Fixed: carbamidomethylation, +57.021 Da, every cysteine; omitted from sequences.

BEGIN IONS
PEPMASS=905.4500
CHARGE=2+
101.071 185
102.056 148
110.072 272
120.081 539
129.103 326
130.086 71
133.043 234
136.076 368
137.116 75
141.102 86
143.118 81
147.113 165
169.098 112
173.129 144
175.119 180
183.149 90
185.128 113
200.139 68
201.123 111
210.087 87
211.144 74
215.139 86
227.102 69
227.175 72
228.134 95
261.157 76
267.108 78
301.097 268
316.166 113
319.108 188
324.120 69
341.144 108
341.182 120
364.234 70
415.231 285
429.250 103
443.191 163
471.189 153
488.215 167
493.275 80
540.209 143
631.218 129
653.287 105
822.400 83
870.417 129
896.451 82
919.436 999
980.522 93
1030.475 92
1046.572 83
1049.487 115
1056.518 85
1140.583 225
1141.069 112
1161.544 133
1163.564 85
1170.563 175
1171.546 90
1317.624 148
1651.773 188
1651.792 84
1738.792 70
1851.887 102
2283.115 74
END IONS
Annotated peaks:
mz,ion
102.056,immonium E
110.072,immonium H
120.081,immonium F
136.076,immonium Y
175.119,y1
227.175,b2
364.234,b3
493.275,b4
896.451,precursor-H2O^2+
1170.563,y10
1317.624,y11
Proposed sequence: IIHEFPEYFPFGTGR
Confidence in the match: probable, 90%
Calculated monoisotopic mass: 1808.8886 Da; Precursor mass error: -1.7 ppm; Backbone bonds with an ion: 5 of 14; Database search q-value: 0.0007; Species: Gallus gallus

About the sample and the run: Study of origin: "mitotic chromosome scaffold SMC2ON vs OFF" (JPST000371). Sample source (organism): Gallus gallus. Conditions of this sample: material: mitotic chromosome scaffold; silac mix: SMC2 on versus SMC2 off. Digestion was done with trypsin. The measurements were made on LTQ Orbitrap Velos.